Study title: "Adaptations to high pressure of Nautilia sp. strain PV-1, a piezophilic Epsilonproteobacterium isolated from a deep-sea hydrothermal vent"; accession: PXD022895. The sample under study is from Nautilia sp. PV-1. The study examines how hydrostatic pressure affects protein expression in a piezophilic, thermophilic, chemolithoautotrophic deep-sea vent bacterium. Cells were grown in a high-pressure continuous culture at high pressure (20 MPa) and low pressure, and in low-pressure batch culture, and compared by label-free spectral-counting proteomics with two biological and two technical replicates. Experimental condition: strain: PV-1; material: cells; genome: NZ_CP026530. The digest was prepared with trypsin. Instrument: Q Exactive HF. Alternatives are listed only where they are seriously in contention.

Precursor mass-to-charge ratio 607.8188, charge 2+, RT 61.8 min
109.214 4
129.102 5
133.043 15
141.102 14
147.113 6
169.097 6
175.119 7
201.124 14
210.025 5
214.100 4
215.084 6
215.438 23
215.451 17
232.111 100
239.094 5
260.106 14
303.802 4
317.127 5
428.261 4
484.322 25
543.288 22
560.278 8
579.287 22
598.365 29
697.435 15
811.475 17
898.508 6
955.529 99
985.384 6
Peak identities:
133.043	a1
175.119	y1
232.111	a2
260.106	b2
317.127	b3
484.322	y4
598.365	y5
697.435	y6
811.475	y7
898.508	y8
955.529	y9
Candidates, best first:
1) C[Carbamidomethyl]VGSNVNPVLR: firm
Modifications: carbamidomethylation on C1
Monoisotopic mass: 1213.6237 Da
Error: -0.6 ppm
Intensity explained: 66%
Backbone bonds with an ion: 7 of 10
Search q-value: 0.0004
Protein: Isocitrate dehydrogenase [NADP] (NAMH_1235, B9L5J0)
Residues: 129-139
Neutral mass: 1213.623 Da